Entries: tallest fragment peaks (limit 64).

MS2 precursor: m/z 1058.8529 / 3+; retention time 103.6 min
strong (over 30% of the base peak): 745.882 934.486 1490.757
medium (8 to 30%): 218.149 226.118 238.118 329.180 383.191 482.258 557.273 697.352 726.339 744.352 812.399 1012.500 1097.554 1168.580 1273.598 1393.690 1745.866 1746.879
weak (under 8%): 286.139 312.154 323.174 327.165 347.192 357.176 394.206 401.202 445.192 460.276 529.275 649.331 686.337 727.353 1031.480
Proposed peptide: AVETVDAPSAASTGATPSAPPQAYPFTEIEAK [probable]
Explained intensity: 87%; Bonds covered: 12 of 31; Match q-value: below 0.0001; From protein: leucine--tRNA ligase (CHLRE_13g578451v5, A0A2K3D070); Species: Chlamydomonas reinhardtii; Order not shown by the fragments: A1-T4, V5-A7, P8-A11, S12-T16, P17-A19, P21-Q22, P25-E28, A31-K32
Annotation:
y2	218.149
int PQ	226.118
int VDA	286.139
int PPQ	323.174
int APSA	327.165
y3-H2O	329.180
y3	347.192
int ATPS	357.176
b4-H2O	383.191
int APPQ	394.206
b4	401.202
int ETVD	445.192
y4	460.276
b5-H2O	482.258
int PPQAY	557.273
b7	686.337
y12²⁺	697.352
y13²⁺	745.882
y8	934.486
b11	1012.500
y9	1097.554
y10	1168.580
y12	1393.690
y13	1490.757
y16	1745.866
y16 M+1	1746.879

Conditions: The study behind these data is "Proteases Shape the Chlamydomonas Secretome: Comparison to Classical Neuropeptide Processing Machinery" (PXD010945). Sample from Chlamydomonas reinhardtii. Conditions of this sample: material: soluble secretome of mating gametes; extract: SDS-PAGE gel slice, tryptic digest. The protease used was trypsin. Instrument for these spectra: Orbitrap Fusion.